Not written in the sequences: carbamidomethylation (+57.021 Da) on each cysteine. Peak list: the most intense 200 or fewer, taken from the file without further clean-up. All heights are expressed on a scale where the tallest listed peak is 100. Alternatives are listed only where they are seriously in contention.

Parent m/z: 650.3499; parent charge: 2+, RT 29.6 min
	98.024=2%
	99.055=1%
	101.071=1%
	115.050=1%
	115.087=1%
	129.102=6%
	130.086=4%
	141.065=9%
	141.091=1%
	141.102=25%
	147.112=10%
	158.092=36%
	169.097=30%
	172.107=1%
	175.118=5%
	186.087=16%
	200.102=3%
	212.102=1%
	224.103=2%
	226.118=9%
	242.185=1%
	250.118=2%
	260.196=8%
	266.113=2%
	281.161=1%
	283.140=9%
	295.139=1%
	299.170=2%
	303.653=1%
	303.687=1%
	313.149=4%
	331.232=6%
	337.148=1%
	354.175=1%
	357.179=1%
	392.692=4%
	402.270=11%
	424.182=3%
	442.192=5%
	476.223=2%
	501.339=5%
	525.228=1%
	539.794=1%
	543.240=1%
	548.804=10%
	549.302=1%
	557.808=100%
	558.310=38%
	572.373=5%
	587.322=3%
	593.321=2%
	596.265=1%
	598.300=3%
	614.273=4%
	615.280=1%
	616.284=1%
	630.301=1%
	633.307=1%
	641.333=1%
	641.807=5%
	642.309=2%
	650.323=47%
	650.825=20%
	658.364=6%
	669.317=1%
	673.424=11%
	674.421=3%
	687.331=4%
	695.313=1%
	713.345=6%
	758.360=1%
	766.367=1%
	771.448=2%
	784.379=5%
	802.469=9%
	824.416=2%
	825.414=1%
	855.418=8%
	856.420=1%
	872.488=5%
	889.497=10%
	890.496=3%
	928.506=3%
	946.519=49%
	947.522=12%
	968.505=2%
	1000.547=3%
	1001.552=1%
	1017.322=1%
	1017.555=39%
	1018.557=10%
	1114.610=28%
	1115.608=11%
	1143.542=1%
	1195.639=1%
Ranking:
1. NAPAGSETAVAALK - 99%
Chemical formula: C55H94N16O20 | Calculated monoisotopic mass: 1298.6830 Da | Precursor mass error: +1.7 ppm | Backbone bonds with an ion: 13 of 13 | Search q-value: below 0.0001 | Precursor neutral mass: 1298.685 Da
Explained peaks:
y1-H2O: 129.102
y1-NH3: 130.086
int(AP-CO): 141.102
y1: 147.112
a2: 158.092
int(AP): 169.097
b2: 186.087
int(PAG): 226.118
y2-H2O: 242.185
y2: 260.196
b3-NH3: 266.113
b3: 283.140
int(PAGS): 313.149
y3: 331.232
b4-NH3: 337.148
b4: 354.175
y4: 402.270
int(PAGSE): 442.192
y5: 501.339
int(PAGSET): 543.240
y12-H2O^2: 548.804
y12-H2O^2 13C: 549.302
y12^2: 557.808
y12^2 13C: 558.310
y6: 572.373
y13^2: 593.321
y7: 673.424
y7 13C: 674.421
y8: 802.469
y9: 889.497
y9 13C: 890.496
y10-H2O: 928.506
y10: 946.519
y10 13C: 947.522
y11: 1017.555
y11 13C: 1018.557
y12: 1114.610
y12 13C: 1115.608

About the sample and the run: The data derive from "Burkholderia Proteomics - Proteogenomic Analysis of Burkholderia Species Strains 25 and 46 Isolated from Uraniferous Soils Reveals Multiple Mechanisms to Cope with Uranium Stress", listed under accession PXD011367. Material from Burkholderia sp. H5.7(2011) was analysed. Sample conditions: strain: SRS-46; genome: SAMN08567954; material: cells; treatment: uranyl nitrate; dose: 1000 µM uranium; time: 1 day; medium: 4 M medium with 0.04% yeast extract. Protein cleavage by trypsin. What were the spectra measured on? Q Exactive.